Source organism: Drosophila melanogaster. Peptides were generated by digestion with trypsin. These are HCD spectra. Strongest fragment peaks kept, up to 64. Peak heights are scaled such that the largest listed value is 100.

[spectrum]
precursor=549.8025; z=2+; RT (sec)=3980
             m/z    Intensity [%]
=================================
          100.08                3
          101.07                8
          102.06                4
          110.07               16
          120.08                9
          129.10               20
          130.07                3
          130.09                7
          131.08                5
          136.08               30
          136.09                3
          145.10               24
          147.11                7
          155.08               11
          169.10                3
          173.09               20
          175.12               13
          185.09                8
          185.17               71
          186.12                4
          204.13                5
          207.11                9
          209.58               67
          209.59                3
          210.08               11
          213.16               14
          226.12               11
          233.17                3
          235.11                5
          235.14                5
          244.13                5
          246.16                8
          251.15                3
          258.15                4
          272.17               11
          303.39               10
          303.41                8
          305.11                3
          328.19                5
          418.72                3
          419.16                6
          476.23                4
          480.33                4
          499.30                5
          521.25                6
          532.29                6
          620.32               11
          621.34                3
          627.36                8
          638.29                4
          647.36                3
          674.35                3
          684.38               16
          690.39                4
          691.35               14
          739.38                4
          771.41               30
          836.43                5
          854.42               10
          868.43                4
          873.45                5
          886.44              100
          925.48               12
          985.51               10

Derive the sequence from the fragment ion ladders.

In neutral form, the 2+ precursor at m/z 549.8025 has a mass of 1097.590 Da.

y series, C-terminal residue first, counted from water plus a proton (19.018):
y1 175.12: +156.10 = R
y2 272.17: +97.05 = P
y4 499.30: +227.13 = tentatively A + R, or L/I + N, or Q + V, order unknown
y? 627.36: +128.06 = tentatively Q, or A + G, order unknown
y? 684.38: +57.02 = G
y? 771.41: +87.03 = S
y? 886.44: +115.03 = D
y? 985.51: +99.07 = V
From: last y ion; to: whole peptide (MH+); difference: 113.09 = L/I

b series, read from the N-terminus, starting from a proton (1.007):
b2 213.16: +212.15 = tentatively L/I + V, order unknown
b3 328.19: +115.03 = D

So far the sequence reads LVDSG{128.06}{227.13}PR, with masses in place of the unread parts. L = Leu or Ile.

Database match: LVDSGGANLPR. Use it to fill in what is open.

GA accounts for the 128.06 gap (calc. 128.059).
NL accounts for the 227.13 gap (calc. 227.127).
Peptide mass: 1097.583 Da (calculated).

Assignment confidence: confident
Interpreted peaks: 175.12 y1, 185.17 a2, 213.16 b2, 272.17 y2, 328.19 b3, 499.30 y4, 627.36 y6, 684.38 y7, 771.41 y8, 868.43 y9-H2O, 886.44 y9, 985.51 y10